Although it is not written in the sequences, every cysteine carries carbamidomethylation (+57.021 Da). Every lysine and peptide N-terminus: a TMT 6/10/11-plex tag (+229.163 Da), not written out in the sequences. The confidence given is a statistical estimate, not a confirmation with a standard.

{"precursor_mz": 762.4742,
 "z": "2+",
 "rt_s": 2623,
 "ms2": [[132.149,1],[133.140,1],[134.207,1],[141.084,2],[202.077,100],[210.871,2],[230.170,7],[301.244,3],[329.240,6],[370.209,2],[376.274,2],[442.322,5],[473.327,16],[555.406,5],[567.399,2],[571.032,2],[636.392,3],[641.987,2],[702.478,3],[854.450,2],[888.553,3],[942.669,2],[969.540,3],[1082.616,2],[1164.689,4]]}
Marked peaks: 230.170 [cleaved tag], 301.244 [a_1], 329.240 [b_1], 376.274 [y_1], 442.322 [b_2], 473.327 [y_2], 555.406 [b_3], 636.392 [y_3], 702.478 [b_4], 888.553 [b_5], 969.540 [y_5], 1082.616 [y_6]
Call: VLLFWYPK - 0.99
PTMs: only the fixed ones
Monoisotopic mass: 1522.9318 Da
Cleavages seen: 7 of 7

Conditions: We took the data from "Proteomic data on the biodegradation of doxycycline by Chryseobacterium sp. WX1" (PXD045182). Biological source: Chryseobacterium sp. P567. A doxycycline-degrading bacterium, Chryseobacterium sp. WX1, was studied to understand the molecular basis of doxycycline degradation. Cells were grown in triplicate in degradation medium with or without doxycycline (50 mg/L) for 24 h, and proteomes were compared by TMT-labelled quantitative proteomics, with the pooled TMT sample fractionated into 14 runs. Sample conditions: strain: WX1; material: cells; time: 24 h; medium: doxycycline degradation medium. Digested with trypsin. Instrument: Orbitrap Exploris 480, HCD.